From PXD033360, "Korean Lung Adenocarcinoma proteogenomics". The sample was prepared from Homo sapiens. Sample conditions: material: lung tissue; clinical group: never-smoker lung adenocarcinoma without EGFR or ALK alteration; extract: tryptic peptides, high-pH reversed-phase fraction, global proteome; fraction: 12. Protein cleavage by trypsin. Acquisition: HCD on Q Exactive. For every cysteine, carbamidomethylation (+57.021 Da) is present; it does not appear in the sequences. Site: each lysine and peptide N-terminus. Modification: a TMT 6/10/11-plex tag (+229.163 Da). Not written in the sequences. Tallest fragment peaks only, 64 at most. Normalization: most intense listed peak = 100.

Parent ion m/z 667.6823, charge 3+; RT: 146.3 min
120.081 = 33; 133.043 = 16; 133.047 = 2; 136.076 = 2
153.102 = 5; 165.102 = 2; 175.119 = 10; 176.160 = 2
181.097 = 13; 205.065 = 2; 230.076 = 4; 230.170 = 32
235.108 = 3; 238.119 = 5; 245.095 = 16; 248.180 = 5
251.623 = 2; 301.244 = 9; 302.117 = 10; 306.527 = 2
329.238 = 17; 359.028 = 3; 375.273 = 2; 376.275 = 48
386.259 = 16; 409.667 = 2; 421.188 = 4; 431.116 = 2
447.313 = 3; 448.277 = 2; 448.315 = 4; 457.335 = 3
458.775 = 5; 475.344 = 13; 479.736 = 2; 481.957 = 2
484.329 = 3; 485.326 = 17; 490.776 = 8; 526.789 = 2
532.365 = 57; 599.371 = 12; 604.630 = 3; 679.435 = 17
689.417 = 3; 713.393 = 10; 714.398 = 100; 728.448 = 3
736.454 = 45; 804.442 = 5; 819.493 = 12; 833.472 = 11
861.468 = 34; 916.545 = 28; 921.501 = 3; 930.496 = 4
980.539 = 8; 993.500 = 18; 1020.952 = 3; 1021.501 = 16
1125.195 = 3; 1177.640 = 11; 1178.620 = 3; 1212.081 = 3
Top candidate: VGVNDFCPM[Oxidation]GFGVK [0.99]
Mods: oxidation on M9; Share of listed intensity explained: 81%; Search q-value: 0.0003; Stretches of unproven order: P8-M9
Labelled peaks:
y1 +K: 376.275
y2 +V: 475.344
y3 +G: 532.365
y4 +F: 679.435
y5 +G: 736.454
y7 +PM[Oxidation]: 980.539
y7^2: 490.776
b1 +V: 329.238
b2 +G: 386.259
b3 +V: 485.326
b4 +N: 599.371
b5 +D: 714.398
b6 +F: 861.468
b7 +C: 1021.501
y6-64: 819.493
y7-64: 916.545
y7-64^2: 458.775
a1: 301.244
a3: 457.335
a6: 833.472
a7: 993.500
int(M[Oxidation]G): 205.065
int(ND): 230.076
int(PM[Oxidation]): 245.095
int(PM[Oxidation]G): 302.117
imm. F: 120.081
imm. C(cam): 133.043
tag ion: 230.170